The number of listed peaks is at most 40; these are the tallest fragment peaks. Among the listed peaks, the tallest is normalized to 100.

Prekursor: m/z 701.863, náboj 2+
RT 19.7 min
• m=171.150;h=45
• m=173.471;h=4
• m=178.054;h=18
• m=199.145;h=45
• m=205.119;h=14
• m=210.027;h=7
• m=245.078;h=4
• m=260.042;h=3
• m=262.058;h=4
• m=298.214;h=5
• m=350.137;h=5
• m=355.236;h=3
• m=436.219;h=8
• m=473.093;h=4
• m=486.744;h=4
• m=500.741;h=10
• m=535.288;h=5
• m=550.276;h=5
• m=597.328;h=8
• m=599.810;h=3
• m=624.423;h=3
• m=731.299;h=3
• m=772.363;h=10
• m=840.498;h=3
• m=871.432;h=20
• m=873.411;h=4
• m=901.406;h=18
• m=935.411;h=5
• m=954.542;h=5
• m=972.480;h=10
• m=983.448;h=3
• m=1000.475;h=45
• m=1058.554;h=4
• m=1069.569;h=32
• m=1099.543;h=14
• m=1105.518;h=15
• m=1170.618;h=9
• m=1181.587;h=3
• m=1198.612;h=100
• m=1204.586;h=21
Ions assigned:
1198.612: b11
171.150: a2
199.145: b2
1069.569: b10
1204.586: y11
1105.518: y10
205.119: y2
1170.618: a11
535.288: b10²⁺
298.214: b3
954.542: b9
935.411: y8
245.078: internal DE
355.236: b4
840.498: b8
624.423: b6
599.810: b11²⁺
1181.587: b11-NH3
First choice: VVVGIRDTNDEVS
Estimated confidence: secure
Modifications: none; Monoisotopic mass: 1401.7100 Da; Share of listed intensity explained: 60%; Backbone bonds with an ion: 9 of 12; Organism: Kuenenia stuttgartiensis; Precursor neutral mass: 1401.711 Da; Order not fixed by the main ion series: D7-T8, V12-S13

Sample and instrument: Sample origin: Candidatus Kuenenia stuttgartensis. The sample: run type: fraction series; strain: CSTR1; material: cell extract; extract: size exclusion fraction F3 (0.5 mL); fraction: F3. Proteins were proteolysed with trypsin. Instrument: Orbitrap Fusion (fragmentation by HCD).